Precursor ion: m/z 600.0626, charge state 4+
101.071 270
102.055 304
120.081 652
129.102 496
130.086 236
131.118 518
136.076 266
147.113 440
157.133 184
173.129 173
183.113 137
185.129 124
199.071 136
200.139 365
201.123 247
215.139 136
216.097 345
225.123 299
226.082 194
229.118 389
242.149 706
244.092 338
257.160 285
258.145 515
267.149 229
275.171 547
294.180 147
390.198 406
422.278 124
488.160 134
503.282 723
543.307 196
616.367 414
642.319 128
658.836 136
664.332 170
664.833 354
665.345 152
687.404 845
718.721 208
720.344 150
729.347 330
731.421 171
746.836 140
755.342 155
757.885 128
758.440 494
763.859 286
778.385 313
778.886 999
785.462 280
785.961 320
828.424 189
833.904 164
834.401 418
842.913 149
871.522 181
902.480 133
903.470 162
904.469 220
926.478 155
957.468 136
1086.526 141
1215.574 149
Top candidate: NEEDIGNKERNVQIAAILDQK, 0.99
Mass error: -3.4 ppm | Cleavages seen: 10 of 20 | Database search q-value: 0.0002 | Organism: Homo sapiens | Precursor neutral mass: 2396.221 Da
Peak assignments:
m/z 101.07: Imm-Q
m/z 102.06: Imm-E
m/z 129.10: y1-H2O
m/z 130.09: y1-NH3
m/z 147.11: y1
m/z 216.10: a2
m/z 226.08: b2-H2O
m/z 244.09: b2
m/z 257.16: y2-H2O
m/z 258.15: y2-NH3
m/z 275.17: y2
m/z 390.20: y3
m/z 488.16: b4
m/z 503.28: y4
m/z 616.37: y5
m/z 687.40: y6
m/z 718.72: y19+++
m/z 755.34: b13-NH3++
m/z 758.44: y7
m/z 763.86: b13++
m/z 871.52: y8

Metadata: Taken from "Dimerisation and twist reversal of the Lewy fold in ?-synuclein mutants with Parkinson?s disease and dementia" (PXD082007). Sample species: Homo sapiens. The sample: material: brain; extract: sarkosyl-insoluble fraction; method: label-free LC-MS/MS, Q Exactive Plus. Proteins were digested with trypsin. How were the ions fragmented? By HCD.